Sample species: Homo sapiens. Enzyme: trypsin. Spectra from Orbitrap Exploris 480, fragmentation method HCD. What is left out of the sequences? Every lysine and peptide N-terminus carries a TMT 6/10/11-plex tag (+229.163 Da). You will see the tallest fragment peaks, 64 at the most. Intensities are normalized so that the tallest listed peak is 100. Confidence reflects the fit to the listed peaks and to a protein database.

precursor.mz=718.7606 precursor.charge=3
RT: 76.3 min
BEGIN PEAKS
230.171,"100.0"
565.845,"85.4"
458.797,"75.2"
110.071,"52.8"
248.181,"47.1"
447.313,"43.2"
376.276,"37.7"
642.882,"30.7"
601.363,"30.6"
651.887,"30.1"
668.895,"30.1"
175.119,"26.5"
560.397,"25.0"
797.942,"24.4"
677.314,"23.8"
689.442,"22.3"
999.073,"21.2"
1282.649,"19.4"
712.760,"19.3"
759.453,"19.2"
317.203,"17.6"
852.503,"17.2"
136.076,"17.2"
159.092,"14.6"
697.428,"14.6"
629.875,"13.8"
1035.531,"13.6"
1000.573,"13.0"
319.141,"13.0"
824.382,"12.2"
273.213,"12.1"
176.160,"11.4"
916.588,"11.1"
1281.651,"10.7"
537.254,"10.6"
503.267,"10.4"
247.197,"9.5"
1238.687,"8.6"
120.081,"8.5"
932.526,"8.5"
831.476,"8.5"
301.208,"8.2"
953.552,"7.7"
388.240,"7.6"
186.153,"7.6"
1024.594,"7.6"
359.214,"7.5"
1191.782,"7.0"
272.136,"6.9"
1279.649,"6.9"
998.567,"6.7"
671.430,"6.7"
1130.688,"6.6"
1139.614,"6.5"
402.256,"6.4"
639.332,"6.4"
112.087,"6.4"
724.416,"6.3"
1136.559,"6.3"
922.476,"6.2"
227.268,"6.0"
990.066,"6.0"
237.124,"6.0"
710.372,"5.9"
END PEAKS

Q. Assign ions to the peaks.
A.
376.276 y(1) +K
447.313 y(2) +A
560.397 y(3) +I
689.442 y(4) +E
852.503 y(5) +Y
953.552 y(6) +T
1024.594 y(7) +A
1139.614 y(8) +D
1238.687 y(9) +V
916.588 b(4)
458.797 b(4)^2+
1130.688 b(6) +VD
565.845 b(6)^2+
601.363 b(7)^2+ +A
651.887 b(8)^2+ +T
797.942 b(10)^2+ +YE
671.430 y(4)-18
642.882 b(8)-18^2+
724.416 b(9)-18^2+
712.760 precursor-18^3+
136.076 imm Y
230.171 whole tag

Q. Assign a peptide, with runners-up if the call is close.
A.
1. KTLDVDATYEIAK	confident, 99%

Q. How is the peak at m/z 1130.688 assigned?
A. The annotation at m/z 1130.688 is b(6), which stands for the first 6 residues (KTLDVD), charge 1+.

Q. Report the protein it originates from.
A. DNA ligase 1 (LIG1, P18858), residues 725 to 737.

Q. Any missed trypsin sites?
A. 1 in total, after K1.

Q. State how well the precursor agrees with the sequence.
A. The mass error is +2.2 ppm, as the calculated m/z is 718.7590.